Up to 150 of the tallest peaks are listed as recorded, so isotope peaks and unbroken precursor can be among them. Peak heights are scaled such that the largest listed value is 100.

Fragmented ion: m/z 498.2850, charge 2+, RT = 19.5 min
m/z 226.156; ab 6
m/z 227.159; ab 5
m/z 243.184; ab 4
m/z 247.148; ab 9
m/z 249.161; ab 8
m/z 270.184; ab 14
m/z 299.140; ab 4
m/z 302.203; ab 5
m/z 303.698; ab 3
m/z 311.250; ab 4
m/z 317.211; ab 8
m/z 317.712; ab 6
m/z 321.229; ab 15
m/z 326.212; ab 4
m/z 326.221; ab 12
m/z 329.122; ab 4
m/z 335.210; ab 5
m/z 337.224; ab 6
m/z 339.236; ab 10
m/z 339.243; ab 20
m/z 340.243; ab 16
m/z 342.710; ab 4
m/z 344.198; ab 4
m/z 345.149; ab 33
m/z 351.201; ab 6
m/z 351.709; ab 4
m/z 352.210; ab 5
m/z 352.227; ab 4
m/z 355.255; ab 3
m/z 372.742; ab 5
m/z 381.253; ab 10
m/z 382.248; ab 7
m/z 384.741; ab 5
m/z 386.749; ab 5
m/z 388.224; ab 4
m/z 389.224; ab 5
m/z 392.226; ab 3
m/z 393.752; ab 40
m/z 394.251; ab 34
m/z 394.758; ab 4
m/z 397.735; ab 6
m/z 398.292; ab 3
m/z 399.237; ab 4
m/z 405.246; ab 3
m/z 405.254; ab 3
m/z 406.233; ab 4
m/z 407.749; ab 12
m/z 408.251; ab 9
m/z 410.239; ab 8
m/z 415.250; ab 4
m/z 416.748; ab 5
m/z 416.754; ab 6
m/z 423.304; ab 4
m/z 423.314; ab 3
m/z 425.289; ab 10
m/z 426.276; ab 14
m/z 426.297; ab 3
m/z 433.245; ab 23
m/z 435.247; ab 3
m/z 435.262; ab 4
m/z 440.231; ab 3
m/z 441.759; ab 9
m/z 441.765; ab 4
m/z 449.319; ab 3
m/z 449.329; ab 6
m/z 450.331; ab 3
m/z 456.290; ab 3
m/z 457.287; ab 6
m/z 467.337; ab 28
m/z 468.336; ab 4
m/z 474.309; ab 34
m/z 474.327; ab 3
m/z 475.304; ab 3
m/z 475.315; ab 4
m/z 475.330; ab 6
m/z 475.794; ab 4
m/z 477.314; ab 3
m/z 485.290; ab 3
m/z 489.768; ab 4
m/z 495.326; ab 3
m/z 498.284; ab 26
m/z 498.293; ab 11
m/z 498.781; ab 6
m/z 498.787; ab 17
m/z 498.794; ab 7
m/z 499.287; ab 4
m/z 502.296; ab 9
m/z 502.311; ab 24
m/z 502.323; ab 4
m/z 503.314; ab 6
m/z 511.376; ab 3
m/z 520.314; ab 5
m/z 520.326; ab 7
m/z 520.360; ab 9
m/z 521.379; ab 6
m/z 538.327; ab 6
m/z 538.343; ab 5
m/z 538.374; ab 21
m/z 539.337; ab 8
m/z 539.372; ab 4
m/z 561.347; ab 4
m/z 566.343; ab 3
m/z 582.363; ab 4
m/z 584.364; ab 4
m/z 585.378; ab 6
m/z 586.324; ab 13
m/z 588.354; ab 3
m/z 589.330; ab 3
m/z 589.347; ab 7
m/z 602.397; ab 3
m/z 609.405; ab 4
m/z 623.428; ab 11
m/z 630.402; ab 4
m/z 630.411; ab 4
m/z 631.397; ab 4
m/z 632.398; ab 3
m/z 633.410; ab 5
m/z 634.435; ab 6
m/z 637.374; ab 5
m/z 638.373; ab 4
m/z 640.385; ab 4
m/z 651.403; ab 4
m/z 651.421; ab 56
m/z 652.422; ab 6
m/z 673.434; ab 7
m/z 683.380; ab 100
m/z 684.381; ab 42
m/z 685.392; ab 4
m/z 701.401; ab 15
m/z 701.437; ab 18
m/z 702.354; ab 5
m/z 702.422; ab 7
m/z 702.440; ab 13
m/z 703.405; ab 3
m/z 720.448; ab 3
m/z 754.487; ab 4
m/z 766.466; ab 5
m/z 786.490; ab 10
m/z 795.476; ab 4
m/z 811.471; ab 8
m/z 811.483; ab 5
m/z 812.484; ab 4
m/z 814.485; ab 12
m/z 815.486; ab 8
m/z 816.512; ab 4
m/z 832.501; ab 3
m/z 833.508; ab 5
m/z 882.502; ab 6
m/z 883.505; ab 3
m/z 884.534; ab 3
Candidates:
1. (+42.01)-AAKPKLYY, 0.99
Chemical formula: C49H74N10O12; Calculated mass: 994.5488 Da; Precursor mass error: +6.7 ppm; Intensity explained: 40%; Cleavages seen: 7 of 7; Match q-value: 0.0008; Source protein: Glutathione S-transferase A4 (Gsta4, P24472); Protein positions: 2-9; Organism: Mus musculus; Order not fixed by the main ion series: none
What each peak is: b6-H2O(2+) (317.211), b6-H2O(2+) 13C (317.712), b6(2+) (326.212), y2 (345.149), a4 (382.248), b4-H2O (392.226), b7-NH3(2+) (399.237), y6(2+) (406.233), b7(2+) (407.749), b7(2+) 13C (408.251), b4 (410.239), int AKPK (425.289), y7-NH3(2+) (433.245), y7(2+) (441.759), int KPKL (467.337), int KPKL 13C (468.336), prec-NH3(2+) (489.768), prec(2+) (498.284), prec(2+) 13C (498.787), prec(2+) 13C2 (499.287), b5-H2O (520.326), b5 (538.327), y4 (586.324), a6 (623.428), b6-H2O (633.410), b6 (651.421), b6 13C (652.422), y5 (683.380), y5 13C (684.381), a7 (786.490), y6 (811.471), b7 (814.485), b7 13C (815.486), y7 (882.502), y7 13C (883.505)

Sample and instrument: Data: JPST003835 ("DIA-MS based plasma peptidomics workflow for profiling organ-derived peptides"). In terms of species, the sample is from Mus musculus. Recorded for this sample: material: liver; extract: endogenous peptide extract. A protease was not used on the sample before the peptides were measured. Acquisition instrument: timsTOF HT.